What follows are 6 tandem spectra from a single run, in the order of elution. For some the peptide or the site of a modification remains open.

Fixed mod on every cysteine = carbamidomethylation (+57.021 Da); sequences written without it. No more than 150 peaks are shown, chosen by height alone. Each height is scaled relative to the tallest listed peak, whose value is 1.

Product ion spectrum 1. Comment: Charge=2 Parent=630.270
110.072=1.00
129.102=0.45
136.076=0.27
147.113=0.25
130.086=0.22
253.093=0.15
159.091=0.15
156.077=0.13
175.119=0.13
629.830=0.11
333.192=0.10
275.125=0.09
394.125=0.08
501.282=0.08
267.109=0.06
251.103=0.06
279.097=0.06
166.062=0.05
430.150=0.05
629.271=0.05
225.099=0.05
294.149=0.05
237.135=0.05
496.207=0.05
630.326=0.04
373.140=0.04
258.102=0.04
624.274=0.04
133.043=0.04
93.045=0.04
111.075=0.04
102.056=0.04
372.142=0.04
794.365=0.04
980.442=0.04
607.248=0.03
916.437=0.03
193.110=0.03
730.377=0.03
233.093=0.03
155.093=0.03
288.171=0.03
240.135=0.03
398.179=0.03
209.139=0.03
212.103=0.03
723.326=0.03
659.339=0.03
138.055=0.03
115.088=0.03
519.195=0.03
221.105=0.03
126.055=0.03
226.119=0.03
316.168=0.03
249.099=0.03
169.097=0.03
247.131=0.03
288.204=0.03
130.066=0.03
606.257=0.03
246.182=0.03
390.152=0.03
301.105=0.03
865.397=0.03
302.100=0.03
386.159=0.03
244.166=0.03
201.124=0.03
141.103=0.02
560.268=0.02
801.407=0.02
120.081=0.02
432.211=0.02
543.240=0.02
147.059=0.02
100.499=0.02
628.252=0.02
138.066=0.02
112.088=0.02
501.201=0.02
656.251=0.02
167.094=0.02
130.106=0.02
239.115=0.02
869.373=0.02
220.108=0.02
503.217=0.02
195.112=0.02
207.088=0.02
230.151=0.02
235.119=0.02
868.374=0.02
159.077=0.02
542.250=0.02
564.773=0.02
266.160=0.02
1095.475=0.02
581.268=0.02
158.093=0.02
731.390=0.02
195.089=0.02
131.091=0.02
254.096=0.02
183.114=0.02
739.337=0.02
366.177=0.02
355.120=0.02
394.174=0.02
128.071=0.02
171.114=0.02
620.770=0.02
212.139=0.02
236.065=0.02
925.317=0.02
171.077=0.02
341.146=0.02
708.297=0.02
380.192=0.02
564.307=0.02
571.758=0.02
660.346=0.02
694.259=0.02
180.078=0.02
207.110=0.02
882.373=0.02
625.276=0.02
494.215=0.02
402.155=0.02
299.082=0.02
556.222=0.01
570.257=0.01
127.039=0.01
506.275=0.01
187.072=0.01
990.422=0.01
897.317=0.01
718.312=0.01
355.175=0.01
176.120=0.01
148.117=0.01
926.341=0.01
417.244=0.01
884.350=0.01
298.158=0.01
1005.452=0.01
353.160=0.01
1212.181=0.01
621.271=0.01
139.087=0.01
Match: YDDAAVQSDM(+15.99)K isolated at M+1, 0.99
Interpreted peaks:
- y1, 147.113
- y2, 294.149
- y4, 496.207
- y5, 624.274
- y6, 723.326
- y7, 794.365
- y8, 865.397
- y9, 980.442
- y10, 1095.475
- b2, 279.097
- b3, 394.125
- y1-H2O, 129.102
- y1-NH3, 130.086
- y2-CH4SO, 230.151
- y4-CH4SO, 432.211
- y5-CH4SO, 560.268
- y5-H2O, 606.257
- y5-NH3, 607.248
- y6-CH4SO, 659.339
- y6-H2O²⁺, 353.160
- y7-CH4SO, 730.377
- y8-CH4SO, 801.407
- y9-CH4SO, 916.437
- a2, 251.103
- parent-H2O²⁺, 620.770
- internal DDA, 302.100
- imm(Y), 136.076
- y1-H2O+i, 130.106
- y1-NH3+i, 131.091
- y1+i, 148.117
- parent-H2O²⁺+i, 621.271
- y5+i, 625.276
- y6-CH4SO+i, 660.346

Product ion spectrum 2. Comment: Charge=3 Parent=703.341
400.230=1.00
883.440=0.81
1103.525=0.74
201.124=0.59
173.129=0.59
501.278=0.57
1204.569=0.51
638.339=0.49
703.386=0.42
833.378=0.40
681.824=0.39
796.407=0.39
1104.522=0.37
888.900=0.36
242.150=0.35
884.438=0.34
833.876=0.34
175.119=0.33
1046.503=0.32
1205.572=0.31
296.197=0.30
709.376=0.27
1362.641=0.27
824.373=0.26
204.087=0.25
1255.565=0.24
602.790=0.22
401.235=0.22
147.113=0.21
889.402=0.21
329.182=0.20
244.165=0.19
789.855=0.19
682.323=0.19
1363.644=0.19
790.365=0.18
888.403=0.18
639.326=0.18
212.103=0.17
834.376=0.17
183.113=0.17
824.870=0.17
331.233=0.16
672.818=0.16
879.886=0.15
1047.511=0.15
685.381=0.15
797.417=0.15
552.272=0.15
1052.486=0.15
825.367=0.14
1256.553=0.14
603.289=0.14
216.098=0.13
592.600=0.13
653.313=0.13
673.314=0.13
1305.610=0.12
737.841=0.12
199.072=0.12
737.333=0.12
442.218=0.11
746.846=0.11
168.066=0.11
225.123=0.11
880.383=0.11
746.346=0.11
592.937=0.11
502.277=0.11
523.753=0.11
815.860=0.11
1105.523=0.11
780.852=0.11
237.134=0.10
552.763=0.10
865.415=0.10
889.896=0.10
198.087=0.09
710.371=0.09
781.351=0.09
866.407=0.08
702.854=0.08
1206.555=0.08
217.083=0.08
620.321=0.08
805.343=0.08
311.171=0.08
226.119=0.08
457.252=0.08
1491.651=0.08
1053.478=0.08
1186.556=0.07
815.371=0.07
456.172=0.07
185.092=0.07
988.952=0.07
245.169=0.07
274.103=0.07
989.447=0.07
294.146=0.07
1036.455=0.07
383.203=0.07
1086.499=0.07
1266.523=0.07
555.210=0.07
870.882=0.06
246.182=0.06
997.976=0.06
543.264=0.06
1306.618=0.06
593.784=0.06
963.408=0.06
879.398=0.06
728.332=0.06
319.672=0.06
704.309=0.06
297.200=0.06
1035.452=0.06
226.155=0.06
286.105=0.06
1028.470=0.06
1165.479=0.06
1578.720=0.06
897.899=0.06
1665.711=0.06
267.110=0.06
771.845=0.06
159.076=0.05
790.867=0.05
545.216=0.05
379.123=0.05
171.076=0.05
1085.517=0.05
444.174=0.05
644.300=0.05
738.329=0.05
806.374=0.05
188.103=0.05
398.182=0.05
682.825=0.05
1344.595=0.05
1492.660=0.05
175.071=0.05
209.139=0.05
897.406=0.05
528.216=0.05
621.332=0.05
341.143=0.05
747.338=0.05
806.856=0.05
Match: ISLQSSEGTTGYSSAHTPQR isolated at M+1, 0.99
Interpreted peaks:
- y1, 175.119
- y3, 400.230
- y4, 501.278
- y5, 638.339
- y5²⁺, 319.672
- y6, 709.376
- y7, 796.407
- y8, 883.440
- y8²⁺, 442.218
- y9, 1046.503
- y9²⁺, 523.753
- y10, 1103.525
- y11, 1204.569
- y11²⁺, 602.790
- y12, 1305.610
- y12²⁺, 653.313
- y13, 1362.641
- y13²⁺, 681.824
- y14²⁺, 746.346
- y15, 1578.720
- y15²⁺, 789.855
- y16²⁺, 833.378
- y17²⁺, 897.406
- b2, 201.124
- y3-NH3, 383.203
- y5-H2O, 620.321
- y8-NH3, 866.407
- y10-H2O, 1085.517
- y10-NH3, 1086.499
- y10-H2O²⁺, 543.264
- y11-H2O, 1186.556
- y11-H2O²⁺, 593.784
- y13-H2O²⁺, 672.818
- y14-H2O²⁺, 737.333
- y15-H2O²⁺, 780.852
- y16-H2O²⁺, 824.373
- y17-H2O²⁺, 888.403
- y17-NH3²⁺, 888.900
- y19-NH3²⁺, 988.952
- b2-H2O, 183.113
- b3-H2O, 296.197
- b12-H2O, 1206.555
- a2, 173.129
- internal GT, 159.076
- internal SS, 175.071
- internal QS-CO, 188.103
- internal QS-H2O, 198.087
- internal SE-H2O, 199.072
- internal QS, 216.098
- internal SE, 217.083
- internal PQ, 226.119
- internal LQ, 242.150
- internal SEG, 274.103
- internal SLQ-H2O, 311.171
- internal SLQ, 329.182
- b3-H2O+i, 297.200
- y3+i, 401.235
- y4+i, 502.277
- y11²⁺+i, 603.289
- y13-H2O²⁺+i, 673.314
- y13²⁺+i, 682.323
- y13²⁺+2i, 682.825
- y14-H2O²⁺+i, 737.841
- y14²⁺+i, 746.846
- y15-H2O²⁺+i, 781.351
- y7+i, 797.417
- y16-H2O²⁺+i, 824.870
- y16-H2O²⁺+2i, 825.367
- y16²⁺+i, 833.876
- y16²⁺+2i, 834.376
- y8+i, 884.438
- y17-NH3²⁺+i, 889.402
- y17-NH3²⁺+2i, 889.896
- y19-NH3²⁺+i, 989.447
- y9+i, 1047.511
- y10+i, 1104.522
- y10+2i, 1105.523
- y11+i, 1205.572
- y12+i, 1306.618
- y13+i, 1363.644

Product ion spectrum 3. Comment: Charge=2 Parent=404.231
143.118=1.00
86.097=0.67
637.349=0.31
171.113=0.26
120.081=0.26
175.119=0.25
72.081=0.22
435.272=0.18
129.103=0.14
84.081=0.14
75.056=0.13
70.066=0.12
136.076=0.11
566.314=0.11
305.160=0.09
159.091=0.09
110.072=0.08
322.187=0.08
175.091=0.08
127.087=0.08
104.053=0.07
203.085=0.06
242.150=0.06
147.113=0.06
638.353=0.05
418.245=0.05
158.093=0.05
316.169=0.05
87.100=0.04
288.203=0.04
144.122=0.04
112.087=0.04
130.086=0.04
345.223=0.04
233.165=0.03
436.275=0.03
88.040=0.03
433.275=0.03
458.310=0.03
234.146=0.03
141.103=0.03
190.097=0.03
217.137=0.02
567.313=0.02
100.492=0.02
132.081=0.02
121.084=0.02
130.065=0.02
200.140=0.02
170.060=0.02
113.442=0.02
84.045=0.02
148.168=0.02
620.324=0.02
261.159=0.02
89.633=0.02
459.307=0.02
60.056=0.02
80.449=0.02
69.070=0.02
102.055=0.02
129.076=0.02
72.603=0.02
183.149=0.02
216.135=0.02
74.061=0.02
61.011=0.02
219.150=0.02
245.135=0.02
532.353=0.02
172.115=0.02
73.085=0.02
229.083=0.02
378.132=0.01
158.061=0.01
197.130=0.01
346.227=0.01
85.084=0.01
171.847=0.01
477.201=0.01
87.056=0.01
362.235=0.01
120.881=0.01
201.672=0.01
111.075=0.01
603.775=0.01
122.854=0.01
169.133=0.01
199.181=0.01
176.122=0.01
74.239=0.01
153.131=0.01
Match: GIAMLFR, 0.98
Interpreted peaks:
- y1, 175.119
- y2, 322.187
- y3, 435.272
- y4, 566.314
- y5, 637.349
- b2, 171.113
- b3, 242.150
- y1-NH3, 158.093
- y2-NH3, 305.160
- y3-NH3, 418.245
- y5-NH3, 620.324
- a2, 143.118
- internal AM-CO, 175.091
- internal AM, 203.085
- internal LF-CO, 233.165
- internal LF, 261.159
- internal IAM, 316.169
- imm(L/I), 86.097
- imm(M), 104.053
- imm(R-NH3), 112.087
- imm(F), 120.081
- imm(L/I)+i, 87.100
- imm(F)+i, 121.084
- a2+i, 144.122
- b2+i, 172.115
- y1+i, 176.122
- y3+i, 436.275
- y4+i, 567.313
- y5+i, 638.353

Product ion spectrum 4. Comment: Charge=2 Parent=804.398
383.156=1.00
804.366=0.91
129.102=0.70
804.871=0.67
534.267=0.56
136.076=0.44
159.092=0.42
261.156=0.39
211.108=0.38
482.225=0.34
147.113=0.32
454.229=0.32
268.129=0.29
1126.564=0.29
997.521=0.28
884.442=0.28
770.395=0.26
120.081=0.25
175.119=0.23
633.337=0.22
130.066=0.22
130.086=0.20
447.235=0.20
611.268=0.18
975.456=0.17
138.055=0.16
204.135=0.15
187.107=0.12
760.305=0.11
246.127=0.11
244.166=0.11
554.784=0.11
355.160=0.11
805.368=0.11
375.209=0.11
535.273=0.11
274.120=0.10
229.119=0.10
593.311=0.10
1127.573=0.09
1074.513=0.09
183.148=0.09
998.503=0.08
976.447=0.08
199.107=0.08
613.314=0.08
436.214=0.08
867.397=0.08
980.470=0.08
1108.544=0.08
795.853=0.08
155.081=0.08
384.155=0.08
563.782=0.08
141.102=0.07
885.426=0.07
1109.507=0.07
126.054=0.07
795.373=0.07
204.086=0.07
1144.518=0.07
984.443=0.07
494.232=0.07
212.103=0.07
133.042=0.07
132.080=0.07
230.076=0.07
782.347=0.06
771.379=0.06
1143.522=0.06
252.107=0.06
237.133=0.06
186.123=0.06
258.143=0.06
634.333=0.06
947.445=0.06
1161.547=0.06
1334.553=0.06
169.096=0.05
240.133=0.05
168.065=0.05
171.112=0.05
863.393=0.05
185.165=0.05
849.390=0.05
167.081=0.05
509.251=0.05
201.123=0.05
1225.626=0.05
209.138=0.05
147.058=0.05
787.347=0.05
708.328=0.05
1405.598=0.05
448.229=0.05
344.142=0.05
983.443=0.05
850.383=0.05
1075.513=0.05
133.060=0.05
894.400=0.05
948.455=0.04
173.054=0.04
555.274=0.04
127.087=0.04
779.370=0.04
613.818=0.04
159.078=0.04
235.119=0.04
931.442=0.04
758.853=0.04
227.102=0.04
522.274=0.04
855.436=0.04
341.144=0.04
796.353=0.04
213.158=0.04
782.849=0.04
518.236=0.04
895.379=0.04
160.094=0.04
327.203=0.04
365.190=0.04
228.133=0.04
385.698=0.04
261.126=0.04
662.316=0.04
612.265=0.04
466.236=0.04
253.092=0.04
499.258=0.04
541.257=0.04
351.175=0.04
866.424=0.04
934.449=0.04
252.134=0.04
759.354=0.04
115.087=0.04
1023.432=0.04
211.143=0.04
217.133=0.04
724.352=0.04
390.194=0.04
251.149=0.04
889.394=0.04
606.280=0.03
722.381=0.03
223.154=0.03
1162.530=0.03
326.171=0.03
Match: IN(-17.03)GDVELNHVSWGGK, 0.75; or something else, 0.25
Interpreted peaks:
- y1, 147.113
- y2, 204.135
- y3, 261.156
- y4, 447.235
- y5, 534.267
- y6, 633.337
- y7, 770.395
- y7²⁺, 385.698
- y8, 884.442
- y9, 997.521
- y10, 1126.564
- y10²⁺, 563.782
- y11, 1225.626
- y11²⁺, 613.314
- b2, 211.108
- b3, 268.129
- b4, 383.156
- b5, 482.225
- b6, 611.268
- b7, 724.352
- b9, 975.456
- b10, 1074.513
- b11, 1161.547
- y1-H2O, 129.102
- y1-NH3, 130.086
- y2-H2O, 186.123
- y2-NH3, 187.107
- y8-H2O, 866.424
- y10-H2O, 1108.544
- y10-H2O²⁺, 554.784
- y10-NH3²⁺, 555.274
- y12-NH3²⁺, 662.316
- b11-NH3, 1144.518
- a3, 240.133
- a4, 355.160
- a5, 454.229
- internal GD, 173.054
- internal VE-CO, 201.123
- internal HV-CO, 209.138
- internal LN, 228.133
- internal VE, 229.119
- internal HV, 237.133
- internal SW, 274.120
- internal NHV, 351.175
- internal ELNH, 494.232
- imm(W), 159.092
- imm(W)+i, 160.094
- y5+i, 535.273
- y11²⁺+i, 613.818
- b10+i, 1075.513
- y10+i, 1127.573

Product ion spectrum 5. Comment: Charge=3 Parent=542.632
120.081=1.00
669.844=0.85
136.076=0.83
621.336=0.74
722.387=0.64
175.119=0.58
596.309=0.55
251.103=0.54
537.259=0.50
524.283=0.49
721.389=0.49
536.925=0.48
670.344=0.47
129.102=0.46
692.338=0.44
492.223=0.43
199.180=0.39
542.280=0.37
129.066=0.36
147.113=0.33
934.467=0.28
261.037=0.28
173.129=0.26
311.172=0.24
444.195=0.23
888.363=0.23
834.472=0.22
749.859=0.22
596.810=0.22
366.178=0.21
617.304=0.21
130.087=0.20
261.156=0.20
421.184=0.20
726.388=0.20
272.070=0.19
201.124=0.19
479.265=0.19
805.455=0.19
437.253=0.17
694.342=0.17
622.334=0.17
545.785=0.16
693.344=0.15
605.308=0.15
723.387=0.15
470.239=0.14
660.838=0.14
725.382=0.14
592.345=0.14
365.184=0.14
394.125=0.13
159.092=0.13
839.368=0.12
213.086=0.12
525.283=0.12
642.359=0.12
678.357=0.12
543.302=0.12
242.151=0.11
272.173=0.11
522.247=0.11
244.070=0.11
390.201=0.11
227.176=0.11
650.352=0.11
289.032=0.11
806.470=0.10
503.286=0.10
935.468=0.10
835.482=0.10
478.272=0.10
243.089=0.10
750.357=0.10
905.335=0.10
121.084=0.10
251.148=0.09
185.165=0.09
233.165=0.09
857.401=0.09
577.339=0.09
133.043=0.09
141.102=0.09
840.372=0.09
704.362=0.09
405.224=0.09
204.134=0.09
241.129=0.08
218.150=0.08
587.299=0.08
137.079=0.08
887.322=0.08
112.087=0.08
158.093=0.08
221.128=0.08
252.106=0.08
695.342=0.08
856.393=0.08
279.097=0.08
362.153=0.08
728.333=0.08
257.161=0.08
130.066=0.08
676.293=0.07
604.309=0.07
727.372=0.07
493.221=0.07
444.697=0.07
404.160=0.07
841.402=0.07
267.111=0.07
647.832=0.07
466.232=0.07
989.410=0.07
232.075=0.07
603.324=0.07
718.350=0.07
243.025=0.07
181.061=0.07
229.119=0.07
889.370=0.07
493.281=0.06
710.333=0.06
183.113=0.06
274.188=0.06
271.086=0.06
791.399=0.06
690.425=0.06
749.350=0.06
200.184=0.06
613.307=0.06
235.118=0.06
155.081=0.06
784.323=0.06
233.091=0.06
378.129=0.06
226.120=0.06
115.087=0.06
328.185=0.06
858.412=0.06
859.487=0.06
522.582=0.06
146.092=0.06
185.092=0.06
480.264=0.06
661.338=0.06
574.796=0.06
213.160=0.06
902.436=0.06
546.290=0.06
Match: VEHLLELVSIACNK isolated at M+1, 0.99
Interpreted peaks:
- y1, 147.113
- y2, 261.156
- y3, 421.184
- y4, 492.223
- y5, 605.308
- y6, 692.338
- b2, 229.119
- b3, 366.178
- b4, 479.265
- b5, 592.345
- b6, 721.389
- b7, 834.472
- y1-H2O, 129.102
- y1-NH3, 130.087
- y3-NH3, 404.160
- a2, 201.124
- imm(C(cam)), 133.043
- b4+i, 480.264
- y6+i, 693.344
- b6+i, 722.387
- b6+2i, 723.387
- b7+i, 835.482

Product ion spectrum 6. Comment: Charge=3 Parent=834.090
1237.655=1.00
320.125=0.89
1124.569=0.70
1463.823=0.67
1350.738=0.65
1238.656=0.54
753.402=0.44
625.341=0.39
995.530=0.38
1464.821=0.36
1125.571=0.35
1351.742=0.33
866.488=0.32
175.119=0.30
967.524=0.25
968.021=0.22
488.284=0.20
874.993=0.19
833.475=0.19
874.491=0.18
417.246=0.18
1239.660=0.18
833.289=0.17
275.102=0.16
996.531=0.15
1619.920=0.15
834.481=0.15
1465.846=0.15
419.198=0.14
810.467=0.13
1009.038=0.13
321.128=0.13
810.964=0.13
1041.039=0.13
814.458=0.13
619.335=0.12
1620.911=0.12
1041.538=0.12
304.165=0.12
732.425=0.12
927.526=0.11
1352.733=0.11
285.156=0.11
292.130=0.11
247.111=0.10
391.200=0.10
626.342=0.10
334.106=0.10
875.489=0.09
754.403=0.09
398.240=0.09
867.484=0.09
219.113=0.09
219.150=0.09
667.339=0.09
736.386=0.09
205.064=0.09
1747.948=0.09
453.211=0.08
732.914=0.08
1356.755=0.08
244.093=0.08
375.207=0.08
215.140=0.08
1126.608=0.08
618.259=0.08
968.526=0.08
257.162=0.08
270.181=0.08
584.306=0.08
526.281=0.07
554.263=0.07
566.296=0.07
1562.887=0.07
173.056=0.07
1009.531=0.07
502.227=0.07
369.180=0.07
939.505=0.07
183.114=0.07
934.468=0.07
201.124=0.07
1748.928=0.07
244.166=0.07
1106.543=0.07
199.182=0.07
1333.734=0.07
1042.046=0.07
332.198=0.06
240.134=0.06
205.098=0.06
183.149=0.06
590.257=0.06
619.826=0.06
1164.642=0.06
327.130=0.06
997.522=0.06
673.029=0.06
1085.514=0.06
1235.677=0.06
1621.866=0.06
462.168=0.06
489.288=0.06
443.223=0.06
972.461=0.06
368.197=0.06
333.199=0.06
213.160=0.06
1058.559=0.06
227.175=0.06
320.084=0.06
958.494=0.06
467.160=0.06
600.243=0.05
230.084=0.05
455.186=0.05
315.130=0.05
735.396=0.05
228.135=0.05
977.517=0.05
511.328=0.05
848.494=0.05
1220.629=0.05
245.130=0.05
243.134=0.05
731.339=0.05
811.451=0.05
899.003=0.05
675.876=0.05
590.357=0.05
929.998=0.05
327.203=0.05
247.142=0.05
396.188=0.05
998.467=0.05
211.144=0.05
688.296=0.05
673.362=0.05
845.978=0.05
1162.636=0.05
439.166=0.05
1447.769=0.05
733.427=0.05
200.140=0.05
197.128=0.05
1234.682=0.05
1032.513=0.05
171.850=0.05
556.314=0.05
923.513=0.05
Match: DGFVM(+15.99)GEGAGVLILEELQHALER isolated at M+1, 0.99
Interpreted peaks:
- y1, 175.119
- y2, 304.165
- y3, 417.246
- y4, 488.284
- y5, 625.341
- y6, 753.402
- y7, 866.488
- y8, 995.530
- y9, 1124.569
- y10, 1237.655
- y10²⁺, 619.335
- y11, 1350.738
- y11²⁺, 675.876
- y12, 1463.823
- y12²⁺, 732.425
- y13, 1562.887
- y14, 1619.920
- y14²⁺, 810.467
- y15²⁺, 845.978
- y16²⁺, 874.491
- y18²⁺, 967.524
- y19²⁺, 1041.039
- b2, 173.056
- b3, 320.125
- b4, 419.198
- y6-H2O, 735.396
- y6-H2O²⁺, 368.197
- y8-H2O, 977.517
- y10-NH3, 1220.629
- y17-H2O²⁺, 929.998
- y19-CH4SO²⁺, 1009.038
- b5-CH4SO, 502.227
- b7-CH4SO, 688.296
- a3, 292.130
- a4, 391.200
- internal LI-CO, 199.182
- internal M(+15.99)G, 205.064
- internal GF, 205.098
- internal VL, 213.160
- internal LE-CO, 215.140
- internal FV-CO, 219.150
- internal LI, 227.175
- internal AGV, 228.135
- internal LE, 243.134
- internal GEG, 244.093
- internal VM(+15.99), 247.111
- internal FV, 247.142
- internal GVL, 270.181
- internal GAGV, 285.156
- internal GEGA, 315.130
- internal M(+15.99)GE, 334.106
- b3+i, 321.128
- y4+i, 489.288
- y5+i, 626.342
- y6+i, 754.403
- y14²⁺+i, 810.964
- y7+i, 867.484
- y16²⁺+i, 874.993
- y16²⁺+2i, 875.489
- y18²⁺+i, 968.021
- y18²⁺+2i, 968.526
- y8+i, 996.531
- y19-CH4SO²⁺+i, 1009.531
- y19²⁺+i, 1041.538
- y19²⁺+2i, 1042.046
- y9+i, 1125.571
- y10+i, 1238.656
- y10+2i, 1239.660
- y11+i, 1351.742
- y12+i, 1464.821
- y14+i, 1620.911

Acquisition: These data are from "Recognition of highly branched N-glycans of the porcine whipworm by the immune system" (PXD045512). Taxon: Trichuris suis. The digestion used trypsin. MS used: Q Exactive.